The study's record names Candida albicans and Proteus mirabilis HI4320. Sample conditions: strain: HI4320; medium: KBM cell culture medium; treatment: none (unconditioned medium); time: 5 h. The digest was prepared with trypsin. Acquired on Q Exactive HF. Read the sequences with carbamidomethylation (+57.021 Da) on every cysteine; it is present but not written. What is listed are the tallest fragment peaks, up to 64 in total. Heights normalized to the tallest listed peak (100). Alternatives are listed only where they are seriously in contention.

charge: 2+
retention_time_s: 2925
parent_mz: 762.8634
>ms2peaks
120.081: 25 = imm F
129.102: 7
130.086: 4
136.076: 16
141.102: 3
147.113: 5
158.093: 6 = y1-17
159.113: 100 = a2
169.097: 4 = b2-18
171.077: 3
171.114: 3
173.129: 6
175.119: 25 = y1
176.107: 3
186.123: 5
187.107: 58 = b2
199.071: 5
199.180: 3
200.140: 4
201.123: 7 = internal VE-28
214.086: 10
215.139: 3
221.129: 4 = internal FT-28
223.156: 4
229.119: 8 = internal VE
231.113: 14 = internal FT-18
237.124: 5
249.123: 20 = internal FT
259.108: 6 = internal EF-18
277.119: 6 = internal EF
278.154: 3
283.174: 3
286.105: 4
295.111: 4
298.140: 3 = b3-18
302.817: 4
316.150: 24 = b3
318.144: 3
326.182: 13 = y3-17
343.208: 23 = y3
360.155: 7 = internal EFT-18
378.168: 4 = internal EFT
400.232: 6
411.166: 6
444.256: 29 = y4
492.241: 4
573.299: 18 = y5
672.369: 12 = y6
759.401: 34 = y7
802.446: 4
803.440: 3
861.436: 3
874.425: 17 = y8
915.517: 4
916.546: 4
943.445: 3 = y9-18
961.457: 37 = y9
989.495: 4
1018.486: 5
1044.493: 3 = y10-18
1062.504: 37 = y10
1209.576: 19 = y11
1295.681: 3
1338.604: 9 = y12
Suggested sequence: SVEFTSDSVETPAR, probability 99%
Monoisotopic mass: 1523.7104 Da
Precursor mass error: +1.2 ppm
Backbone bonds with an ion: 11 of 13
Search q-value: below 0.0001
From protein: 4-deoxy-L-threo-5-hexosulose-uronate ketol-isomerase (kduI, B4F1E3)
Position in protein: 110-123
Stretches of unproven order: S1-V2, P12-A13